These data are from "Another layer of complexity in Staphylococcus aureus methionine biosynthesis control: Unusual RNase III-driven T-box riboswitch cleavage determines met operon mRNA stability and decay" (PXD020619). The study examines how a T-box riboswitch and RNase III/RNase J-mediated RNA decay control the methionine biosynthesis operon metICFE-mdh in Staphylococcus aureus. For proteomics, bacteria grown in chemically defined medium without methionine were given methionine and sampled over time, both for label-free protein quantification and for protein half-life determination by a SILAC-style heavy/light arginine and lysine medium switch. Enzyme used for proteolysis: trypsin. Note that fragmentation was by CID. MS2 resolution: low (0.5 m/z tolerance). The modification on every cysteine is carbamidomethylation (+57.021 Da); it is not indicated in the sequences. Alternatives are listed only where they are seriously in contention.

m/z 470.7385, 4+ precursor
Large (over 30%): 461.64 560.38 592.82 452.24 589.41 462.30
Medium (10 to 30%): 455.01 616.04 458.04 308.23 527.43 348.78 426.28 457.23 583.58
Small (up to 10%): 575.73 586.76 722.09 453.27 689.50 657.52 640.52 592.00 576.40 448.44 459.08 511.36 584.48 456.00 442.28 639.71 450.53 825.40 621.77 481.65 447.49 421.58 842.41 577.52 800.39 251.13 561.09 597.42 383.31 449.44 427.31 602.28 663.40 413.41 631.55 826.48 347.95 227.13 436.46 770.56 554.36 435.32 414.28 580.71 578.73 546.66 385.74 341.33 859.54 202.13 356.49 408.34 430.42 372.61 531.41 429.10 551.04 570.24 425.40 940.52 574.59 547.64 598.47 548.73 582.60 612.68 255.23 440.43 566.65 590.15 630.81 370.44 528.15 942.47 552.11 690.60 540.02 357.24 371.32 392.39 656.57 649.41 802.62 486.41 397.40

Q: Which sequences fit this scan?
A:
* NSVHYEEVPEVEFK[+8.0142]R[+10.0083] (99%)

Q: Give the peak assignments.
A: 597.42 y4 | 348.78 y5++ | 825.40 y6 | 461.64 y7++ | 308.23 y7+++ | 527.43 y12+++ | 560.38 y13+++ | 589.41 y14+++ | 202.13 b2 | 592.82 b10++ | 826.48 y6 isotope

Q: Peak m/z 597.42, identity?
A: The signal at m/z 597.42 corresponds to y4, namely the last 4 residues (EFKR), charge 1+.

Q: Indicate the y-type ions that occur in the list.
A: y4, y5, y6, y7, y12, y13 and y14.

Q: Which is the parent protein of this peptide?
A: Uncharacterized protein (NWMN_0115, A0A0H3K6D1), residues 117 to 131.